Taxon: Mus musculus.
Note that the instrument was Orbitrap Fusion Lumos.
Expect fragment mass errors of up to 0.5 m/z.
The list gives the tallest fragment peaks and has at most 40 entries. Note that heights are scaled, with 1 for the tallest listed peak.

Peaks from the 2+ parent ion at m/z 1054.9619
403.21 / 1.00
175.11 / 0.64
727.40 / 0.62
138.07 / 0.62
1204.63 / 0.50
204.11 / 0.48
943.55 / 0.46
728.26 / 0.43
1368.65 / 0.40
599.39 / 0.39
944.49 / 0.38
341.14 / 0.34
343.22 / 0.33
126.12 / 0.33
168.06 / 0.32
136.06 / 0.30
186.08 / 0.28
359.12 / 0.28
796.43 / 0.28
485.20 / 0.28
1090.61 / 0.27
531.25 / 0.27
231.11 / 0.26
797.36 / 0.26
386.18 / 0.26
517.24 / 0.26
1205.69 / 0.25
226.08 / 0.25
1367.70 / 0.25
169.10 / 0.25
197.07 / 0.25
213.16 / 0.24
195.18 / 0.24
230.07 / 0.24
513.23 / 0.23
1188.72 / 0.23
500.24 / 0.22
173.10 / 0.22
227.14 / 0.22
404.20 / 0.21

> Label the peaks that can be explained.
| m/z | ion |
|---|---|
| 175.11 | y1 +R |
| 403.21 | y3 +PM |
| 517.24 | y4 +N |
| 727.40 | y6 +PL |
| 1188.72 | y9 +FFS[+79.9663] |
| 173.10 | b2 +AT |
| 531.25 | b5 +END |
| 386.18 | y3-17 |
| 500.24 | y4-17 |
| 796.43 | y7-98 |
| 943.55 | y8-98 |
| 1090.61 | y9-98 |
| 1204.63 | y10-98 |
| 1367.70 | y11-98 |
| 513.23 | b5-18 |
| 136.06 | immonium Y |
| 404.20 | y3 M+1 |
| 1205.69 | y10-98 M+1 |

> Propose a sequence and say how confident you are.
ATENDIYNFFS[+79.9663]PLNPMR [very strong, 99%]

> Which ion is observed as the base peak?
That peak, m/z 403.21, is y3: the last 3 residues (PMR), charge 1+.

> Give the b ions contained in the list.
b2 and b5.

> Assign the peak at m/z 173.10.
The ion at m/z 173.10 is b2, corresponding to the first 2 residues (AT), charge 1+.

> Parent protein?
Heterogeneous nuclear ribonucleoprotein H2 (Hnrnph2, P70333), residues 300 to 316.